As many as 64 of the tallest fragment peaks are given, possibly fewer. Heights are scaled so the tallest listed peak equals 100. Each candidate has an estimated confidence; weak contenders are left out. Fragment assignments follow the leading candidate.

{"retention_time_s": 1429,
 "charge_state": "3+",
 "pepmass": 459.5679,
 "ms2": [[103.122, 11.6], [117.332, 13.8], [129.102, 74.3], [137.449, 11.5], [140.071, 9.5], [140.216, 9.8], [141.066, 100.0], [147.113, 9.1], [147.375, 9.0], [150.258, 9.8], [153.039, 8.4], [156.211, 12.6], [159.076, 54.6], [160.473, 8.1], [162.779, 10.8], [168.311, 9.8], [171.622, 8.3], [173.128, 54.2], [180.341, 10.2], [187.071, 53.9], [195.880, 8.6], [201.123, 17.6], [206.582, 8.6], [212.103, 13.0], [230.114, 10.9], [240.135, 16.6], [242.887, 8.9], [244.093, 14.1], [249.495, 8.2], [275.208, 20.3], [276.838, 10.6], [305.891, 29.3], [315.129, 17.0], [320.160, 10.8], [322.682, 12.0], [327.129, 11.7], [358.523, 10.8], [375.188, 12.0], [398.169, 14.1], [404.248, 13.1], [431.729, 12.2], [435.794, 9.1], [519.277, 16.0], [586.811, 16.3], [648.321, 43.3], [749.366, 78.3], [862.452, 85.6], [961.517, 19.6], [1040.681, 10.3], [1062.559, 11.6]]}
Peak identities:
m/z 147.113: y1 +K
m/z 275.208: y2 +K
m/z 404.248: y3 +E
m/z 519.277: y4 +D
m/z 648.321: y5 +E
m/z 749.366: y6 +T
m/z 375.188: y6²⁺
m/z 862.452: y7 +L
m/z 431.729: y7²⁺
m/z 961.517: y8 +V
m/z 1062.559: y9 +T
m/z 187.071: b2 +AD
m/z 315.129: b3 +Q
m/z 129.102: y1-H2O
m/z 586.811: y10-H2O²⁺
m/z 398.169: b4-H2O
m/z 159.076: a2
m/z 173.128: int(TV-CO)
m/z 201.123: int(TV)
m/z 212.103: int(QT-H2O)
m/z 230.114: int(QT)
m/z 244.093: int(DQ)
First choice: ADQTVLTEDEKK
Certainty: 99%
Also possible: none
Elemental formula: C57H97N15O24
Theoretical neutral mass: 1375.6831 Da
Precursor mass error: -0.9 ppm
Intensity explained: 62%
Source protein: Secretogranin-1 (CHGB, P05060)
Location: 643-654
Organism: Homo sapiens
Precursor neutral mass: 1375.682 Da

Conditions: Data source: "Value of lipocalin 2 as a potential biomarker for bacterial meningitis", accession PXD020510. Taxon: Homo sapiens. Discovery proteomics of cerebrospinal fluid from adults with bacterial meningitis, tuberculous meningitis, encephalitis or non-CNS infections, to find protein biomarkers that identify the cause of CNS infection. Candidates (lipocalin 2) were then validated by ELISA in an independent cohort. The sample: material: cerebrospinal fluid. The proteins were cleaved with trypsin. Instrument of acquisition: Q Exactive HF.